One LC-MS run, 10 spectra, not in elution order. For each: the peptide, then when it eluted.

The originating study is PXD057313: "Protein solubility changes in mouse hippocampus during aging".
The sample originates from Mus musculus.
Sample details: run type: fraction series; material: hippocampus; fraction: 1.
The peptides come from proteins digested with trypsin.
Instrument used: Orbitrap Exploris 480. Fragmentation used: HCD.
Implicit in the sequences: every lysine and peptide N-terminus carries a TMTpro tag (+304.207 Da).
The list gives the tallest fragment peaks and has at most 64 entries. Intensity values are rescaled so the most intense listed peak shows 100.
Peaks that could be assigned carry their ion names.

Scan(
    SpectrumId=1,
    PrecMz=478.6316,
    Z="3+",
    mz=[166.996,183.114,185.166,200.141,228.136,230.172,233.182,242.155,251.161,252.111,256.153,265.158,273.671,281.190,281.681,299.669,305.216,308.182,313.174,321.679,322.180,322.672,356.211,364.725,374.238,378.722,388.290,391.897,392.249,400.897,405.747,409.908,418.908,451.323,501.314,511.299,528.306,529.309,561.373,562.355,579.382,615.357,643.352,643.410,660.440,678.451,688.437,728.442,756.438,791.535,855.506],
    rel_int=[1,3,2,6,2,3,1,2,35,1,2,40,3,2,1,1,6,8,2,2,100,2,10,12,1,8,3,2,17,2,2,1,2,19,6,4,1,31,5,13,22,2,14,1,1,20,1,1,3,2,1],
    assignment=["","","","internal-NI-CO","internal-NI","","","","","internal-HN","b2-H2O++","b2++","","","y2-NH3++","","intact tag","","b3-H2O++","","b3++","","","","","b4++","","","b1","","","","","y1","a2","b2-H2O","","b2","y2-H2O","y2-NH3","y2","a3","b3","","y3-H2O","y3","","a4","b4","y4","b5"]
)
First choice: SHNIVQK
Confidence in the match: confident
RT (min): 37.1

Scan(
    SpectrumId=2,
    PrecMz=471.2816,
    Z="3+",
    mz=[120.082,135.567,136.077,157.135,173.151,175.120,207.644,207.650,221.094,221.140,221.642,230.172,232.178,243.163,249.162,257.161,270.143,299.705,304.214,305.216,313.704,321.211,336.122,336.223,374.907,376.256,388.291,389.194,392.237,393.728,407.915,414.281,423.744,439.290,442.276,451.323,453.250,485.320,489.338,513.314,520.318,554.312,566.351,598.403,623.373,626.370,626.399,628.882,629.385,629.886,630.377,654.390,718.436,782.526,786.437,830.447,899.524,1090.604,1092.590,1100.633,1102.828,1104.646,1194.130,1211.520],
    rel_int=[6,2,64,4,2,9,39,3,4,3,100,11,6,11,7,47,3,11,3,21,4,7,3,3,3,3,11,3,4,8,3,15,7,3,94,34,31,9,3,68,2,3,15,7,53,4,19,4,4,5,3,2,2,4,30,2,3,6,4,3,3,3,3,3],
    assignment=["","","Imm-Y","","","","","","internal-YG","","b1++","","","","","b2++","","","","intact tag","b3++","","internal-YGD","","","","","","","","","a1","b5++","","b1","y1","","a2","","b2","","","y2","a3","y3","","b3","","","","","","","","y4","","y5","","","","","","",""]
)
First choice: HALYGDK
Confidence in the match: confident
RT (min): 48.9

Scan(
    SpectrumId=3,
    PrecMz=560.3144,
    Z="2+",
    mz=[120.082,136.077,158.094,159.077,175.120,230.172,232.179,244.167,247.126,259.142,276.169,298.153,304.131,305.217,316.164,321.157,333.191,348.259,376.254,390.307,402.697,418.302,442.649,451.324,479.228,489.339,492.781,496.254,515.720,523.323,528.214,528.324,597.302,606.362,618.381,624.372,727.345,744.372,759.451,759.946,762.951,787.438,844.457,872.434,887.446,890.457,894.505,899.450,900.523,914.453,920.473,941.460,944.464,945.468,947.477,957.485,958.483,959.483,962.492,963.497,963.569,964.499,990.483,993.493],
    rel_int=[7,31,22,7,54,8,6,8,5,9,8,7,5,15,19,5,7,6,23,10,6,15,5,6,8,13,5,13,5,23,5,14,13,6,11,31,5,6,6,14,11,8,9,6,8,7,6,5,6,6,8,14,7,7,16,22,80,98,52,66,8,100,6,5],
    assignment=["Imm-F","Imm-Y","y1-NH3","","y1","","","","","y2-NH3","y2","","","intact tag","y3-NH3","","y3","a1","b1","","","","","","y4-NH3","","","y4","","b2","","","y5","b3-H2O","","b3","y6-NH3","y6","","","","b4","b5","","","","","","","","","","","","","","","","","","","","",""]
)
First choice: AFTYGTR
Confidence in the match: confident
RT (min): 58.8

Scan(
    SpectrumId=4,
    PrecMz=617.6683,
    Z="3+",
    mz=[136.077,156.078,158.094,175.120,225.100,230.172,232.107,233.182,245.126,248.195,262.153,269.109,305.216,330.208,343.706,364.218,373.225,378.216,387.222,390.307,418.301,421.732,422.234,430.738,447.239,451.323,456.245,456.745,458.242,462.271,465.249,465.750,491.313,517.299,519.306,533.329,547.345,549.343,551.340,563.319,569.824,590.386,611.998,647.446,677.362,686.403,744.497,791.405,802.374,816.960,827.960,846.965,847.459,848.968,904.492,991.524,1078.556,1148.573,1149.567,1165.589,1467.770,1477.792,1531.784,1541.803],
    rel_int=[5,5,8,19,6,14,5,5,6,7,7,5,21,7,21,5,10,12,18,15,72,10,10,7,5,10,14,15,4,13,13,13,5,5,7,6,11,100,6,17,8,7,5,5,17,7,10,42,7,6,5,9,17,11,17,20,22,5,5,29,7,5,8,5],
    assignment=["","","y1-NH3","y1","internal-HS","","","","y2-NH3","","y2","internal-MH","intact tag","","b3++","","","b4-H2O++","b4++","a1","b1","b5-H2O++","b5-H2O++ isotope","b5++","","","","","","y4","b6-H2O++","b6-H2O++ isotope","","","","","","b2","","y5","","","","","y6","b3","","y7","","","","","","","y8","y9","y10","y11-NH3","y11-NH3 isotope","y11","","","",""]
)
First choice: LMHSSSLNNTSISR
Confidence in the match: confident
RT (min): 75.0

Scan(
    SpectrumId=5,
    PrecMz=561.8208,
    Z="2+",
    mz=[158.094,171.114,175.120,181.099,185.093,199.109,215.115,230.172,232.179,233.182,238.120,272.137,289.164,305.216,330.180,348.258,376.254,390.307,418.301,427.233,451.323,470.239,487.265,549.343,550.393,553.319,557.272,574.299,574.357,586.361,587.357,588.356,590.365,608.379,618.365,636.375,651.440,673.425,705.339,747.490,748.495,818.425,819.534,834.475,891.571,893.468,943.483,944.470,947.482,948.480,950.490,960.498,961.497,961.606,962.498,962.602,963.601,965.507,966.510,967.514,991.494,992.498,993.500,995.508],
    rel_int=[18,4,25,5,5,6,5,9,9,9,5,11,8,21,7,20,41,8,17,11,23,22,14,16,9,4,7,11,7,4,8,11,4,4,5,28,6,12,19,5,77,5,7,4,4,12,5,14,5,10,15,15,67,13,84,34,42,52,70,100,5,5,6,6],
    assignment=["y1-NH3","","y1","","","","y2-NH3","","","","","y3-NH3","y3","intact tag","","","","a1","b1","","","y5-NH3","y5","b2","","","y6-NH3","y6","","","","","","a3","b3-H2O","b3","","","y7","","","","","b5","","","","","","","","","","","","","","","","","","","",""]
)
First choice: LMSPTGGR
Confidence in the match: confident
RT (min): 55.8

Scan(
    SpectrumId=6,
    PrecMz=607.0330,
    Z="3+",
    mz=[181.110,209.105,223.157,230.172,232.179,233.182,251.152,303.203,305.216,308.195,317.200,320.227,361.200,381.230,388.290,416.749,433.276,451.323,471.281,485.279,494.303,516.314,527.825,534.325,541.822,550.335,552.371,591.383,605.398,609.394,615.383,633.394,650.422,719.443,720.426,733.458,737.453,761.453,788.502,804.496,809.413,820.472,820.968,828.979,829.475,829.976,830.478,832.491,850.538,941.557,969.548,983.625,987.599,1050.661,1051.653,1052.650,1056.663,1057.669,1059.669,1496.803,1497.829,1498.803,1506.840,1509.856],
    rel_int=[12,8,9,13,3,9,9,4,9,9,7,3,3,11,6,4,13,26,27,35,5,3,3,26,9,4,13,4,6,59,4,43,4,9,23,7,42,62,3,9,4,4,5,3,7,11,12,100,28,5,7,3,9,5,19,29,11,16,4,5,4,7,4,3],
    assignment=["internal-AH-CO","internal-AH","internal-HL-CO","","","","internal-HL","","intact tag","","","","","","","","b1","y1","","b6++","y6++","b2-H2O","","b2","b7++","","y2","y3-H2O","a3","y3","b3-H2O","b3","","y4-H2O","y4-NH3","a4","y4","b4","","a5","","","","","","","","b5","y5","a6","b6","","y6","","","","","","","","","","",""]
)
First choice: QTVQAHLQGTK
Confidence in the match: confident
RT (min): 59.4

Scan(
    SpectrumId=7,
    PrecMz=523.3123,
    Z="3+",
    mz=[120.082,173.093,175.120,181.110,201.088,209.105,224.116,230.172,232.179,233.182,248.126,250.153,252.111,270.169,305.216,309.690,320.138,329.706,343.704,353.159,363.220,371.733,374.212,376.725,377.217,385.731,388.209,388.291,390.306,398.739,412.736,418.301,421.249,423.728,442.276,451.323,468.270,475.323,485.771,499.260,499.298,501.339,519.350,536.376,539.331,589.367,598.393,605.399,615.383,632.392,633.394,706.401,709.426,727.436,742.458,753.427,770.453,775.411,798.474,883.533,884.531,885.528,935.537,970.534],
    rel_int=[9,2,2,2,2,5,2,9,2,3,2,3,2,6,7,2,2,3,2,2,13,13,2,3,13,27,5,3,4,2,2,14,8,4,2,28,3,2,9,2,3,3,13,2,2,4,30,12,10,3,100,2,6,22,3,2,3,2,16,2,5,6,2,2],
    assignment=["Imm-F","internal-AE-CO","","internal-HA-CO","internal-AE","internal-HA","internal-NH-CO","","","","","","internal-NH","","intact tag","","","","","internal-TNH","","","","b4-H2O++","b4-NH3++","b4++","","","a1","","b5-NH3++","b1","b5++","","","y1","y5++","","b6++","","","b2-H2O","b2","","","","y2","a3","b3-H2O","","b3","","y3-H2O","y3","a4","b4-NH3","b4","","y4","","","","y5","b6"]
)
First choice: LTNHAEFK
Confidence in the match: confident
RT (min): 77.9

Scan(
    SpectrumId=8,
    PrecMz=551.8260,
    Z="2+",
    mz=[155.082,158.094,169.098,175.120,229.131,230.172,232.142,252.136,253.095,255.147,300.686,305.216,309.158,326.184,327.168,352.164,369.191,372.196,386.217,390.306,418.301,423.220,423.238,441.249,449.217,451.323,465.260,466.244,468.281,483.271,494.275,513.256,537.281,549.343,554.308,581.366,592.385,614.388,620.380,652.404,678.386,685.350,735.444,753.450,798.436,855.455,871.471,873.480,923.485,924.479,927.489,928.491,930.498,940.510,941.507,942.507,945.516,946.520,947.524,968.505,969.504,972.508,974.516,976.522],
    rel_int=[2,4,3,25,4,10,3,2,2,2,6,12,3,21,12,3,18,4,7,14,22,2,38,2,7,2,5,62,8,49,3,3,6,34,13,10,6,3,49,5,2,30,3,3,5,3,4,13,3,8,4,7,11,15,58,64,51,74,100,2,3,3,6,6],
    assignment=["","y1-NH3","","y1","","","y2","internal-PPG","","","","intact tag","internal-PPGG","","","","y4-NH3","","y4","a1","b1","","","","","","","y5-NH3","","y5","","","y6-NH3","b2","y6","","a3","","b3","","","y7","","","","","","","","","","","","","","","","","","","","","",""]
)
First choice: IMAPPGGR
Confidence in the match: confident
RT (min): 63.7

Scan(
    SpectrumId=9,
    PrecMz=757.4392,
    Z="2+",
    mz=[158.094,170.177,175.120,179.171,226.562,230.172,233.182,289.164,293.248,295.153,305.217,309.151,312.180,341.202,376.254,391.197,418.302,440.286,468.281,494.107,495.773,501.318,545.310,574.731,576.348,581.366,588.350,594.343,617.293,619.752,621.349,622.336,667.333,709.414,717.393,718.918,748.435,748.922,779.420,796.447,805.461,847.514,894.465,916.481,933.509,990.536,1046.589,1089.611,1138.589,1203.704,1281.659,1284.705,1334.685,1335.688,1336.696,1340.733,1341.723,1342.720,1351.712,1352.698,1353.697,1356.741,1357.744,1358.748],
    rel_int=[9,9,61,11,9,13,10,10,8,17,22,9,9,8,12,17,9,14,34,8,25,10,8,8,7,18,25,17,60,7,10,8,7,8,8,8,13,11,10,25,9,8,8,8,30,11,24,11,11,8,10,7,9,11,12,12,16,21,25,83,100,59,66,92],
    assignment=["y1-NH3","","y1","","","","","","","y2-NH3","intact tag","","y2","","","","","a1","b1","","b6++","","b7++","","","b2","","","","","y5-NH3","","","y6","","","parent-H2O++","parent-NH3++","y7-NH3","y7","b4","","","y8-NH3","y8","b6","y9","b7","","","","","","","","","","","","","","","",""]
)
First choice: YIHSANVLHR
Confidence in the match: confident
RT (min): 49.5

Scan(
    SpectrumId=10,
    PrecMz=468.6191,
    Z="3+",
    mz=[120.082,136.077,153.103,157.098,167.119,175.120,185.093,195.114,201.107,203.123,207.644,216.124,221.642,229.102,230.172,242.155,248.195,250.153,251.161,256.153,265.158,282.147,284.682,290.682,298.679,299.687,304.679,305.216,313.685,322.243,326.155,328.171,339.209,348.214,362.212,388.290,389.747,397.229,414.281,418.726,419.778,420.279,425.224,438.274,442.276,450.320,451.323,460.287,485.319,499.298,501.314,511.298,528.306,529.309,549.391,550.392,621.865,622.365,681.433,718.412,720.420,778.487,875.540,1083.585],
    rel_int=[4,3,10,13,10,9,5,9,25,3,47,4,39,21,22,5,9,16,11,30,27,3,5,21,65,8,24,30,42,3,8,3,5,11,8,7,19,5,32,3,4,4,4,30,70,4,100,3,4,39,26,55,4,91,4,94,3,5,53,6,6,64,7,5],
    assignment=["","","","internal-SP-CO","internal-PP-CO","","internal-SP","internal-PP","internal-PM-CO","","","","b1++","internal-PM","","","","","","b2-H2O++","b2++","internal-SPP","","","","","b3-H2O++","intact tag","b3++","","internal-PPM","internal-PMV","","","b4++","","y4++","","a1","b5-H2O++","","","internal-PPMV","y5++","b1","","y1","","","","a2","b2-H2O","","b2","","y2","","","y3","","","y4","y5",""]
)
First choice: HSPPMVK
Confidence in the match: confident
RT (min): 48.3